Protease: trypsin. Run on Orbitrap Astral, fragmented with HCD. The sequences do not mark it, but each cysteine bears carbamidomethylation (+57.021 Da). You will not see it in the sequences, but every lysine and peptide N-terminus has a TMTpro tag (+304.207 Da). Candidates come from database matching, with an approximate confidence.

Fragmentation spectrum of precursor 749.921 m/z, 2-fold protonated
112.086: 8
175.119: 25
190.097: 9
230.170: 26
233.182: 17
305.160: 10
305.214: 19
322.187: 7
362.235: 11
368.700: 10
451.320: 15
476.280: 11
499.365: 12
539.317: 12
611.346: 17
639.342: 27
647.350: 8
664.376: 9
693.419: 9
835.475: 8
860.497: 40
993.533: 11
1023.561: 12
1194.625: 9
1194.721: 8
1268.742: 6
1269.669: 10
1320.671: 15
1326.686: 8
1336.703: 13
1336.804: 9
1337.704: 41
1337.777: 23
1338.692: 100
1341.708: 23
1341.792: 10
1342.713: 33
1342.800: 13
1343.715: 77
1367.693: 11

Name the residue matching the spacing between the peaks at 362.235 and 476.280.
The spacing of 114.045 matches asparagine (N), whose residue mass is 114.043.

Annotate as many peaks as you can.
175.119 y1 +R; 322.187 y2 +F; 664.376 y6; 860.497 y8 +PV; 1023.561 y9 +Y; 362.235 b1 +G; 476.280 b2 +N; 639.342 b3 +Y; 993.533 b7; 305.160 y2-NH3; 647.350 y6-NH3; 611.346 a3; 539.317 PVTGLA internal; 112.086 Imm-R-NH3; 305.214 whole tag

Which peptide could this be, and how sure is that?
GNYPVTGLAFR
Assignment confidence: 99%

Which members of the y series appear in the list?
y1, y2, y6, y8 and y9.

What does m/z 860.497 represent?
Ion: y8. m/z: 860.497. Corresponds to the last 8 residues (PVTGLAFR), charge 1+.